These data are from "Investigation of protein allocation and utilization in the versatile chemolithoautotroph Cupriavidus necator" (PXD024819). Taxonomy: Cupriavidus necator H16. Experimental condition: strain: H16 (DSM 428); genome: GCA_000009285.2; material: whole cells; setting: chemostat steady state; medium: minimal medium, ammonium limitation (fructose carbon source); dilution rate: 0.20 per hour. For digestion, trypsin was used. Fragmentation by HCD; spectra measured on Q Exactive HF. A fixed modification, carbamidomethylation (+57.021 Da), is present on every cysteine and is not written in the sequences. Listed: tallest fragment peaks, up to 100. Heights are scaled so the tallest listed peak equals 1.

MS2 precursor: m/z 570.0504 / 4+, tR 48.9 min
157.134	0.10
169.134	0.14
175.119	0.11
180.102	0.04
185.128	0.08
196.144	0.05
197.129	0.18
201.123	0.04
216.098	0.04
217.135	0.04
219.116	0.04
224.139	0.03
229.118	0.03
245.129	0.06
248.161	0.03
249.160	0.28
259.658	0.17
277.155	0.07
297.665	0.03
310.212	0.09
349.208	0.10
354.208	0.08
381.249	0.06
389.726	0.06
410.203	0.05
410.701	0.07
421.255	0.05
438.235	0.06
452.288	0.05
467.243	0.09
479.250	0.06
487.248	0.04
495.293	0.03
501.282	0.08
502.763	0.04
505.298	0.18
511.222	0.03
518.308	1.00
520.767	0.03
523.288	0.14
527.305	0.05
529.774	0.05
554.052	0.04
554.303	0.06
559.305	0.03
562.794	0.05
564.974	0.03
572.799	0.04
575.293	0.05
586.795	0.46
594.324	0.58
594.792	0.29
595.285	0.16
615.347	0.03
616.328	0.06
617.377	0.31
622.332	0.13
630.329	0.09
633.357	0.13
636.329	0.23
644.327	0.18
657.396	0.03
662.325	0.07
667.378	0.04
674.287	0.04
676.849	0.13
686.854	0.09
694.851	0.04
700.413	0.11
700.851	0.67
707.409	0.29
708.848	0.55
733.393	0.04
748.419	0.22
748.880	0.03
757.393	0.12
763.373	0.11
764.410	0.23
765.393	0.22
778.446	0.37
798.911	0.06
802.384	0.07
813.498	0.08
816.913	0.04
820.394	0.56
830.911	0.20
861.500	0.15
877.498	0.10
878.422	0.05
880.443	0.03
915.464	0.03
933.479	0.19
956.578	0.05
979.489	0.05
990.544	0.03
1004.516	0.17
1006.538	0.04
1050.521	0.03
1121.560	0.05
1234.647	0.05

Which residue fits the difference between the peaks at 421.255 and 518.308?
Measured gap 97.053 versus residue mass 97.053: a match to proline (P).

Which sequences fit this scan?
{"RVRDEMGLTNVEIM[+15.9949]VPFVR": "95%"}

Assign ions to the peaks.
518.308 -> y4; 700.851 -> b12(2+); 586.795 -> b10(2+); 617.377 -> y5; 636.329 -> b11(2+); 764.410 -> y6; 830.911 -> b14(2+); 259.658 -> y4(2+); 757.393 -> b13(2+); 700.413 -> y6-CH4SO; 175.119 -> y1; 877.498 -> y7; 501.282 -> y4-NH3; 813.498 -> y7-CH4SO; 479.250 -> b8(2+); 554.303 -> precursor-CH4SO(4+) 13C; 527.305 -> b4; 421.255 -> y3; 529.774 -> b9(2+); 1006.538 -> y8; 554.052 -> precursor-CH4SO(4+); 520.767 -> b9-H2O(2+); 880.443 -> b15(2+); 748.880 -> b13-NH3(2+)

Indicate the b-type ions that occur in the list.
b4, b8, b9, b10, b11, b12, b13, b14 and b15.

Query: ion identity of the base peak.
m/z 518.308 is y4: the last 4 residues (PFVR), charge 1+.

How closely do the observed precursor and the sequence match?
Referenced to the computed m/z of 570.0515, the error is -2.0 ppm.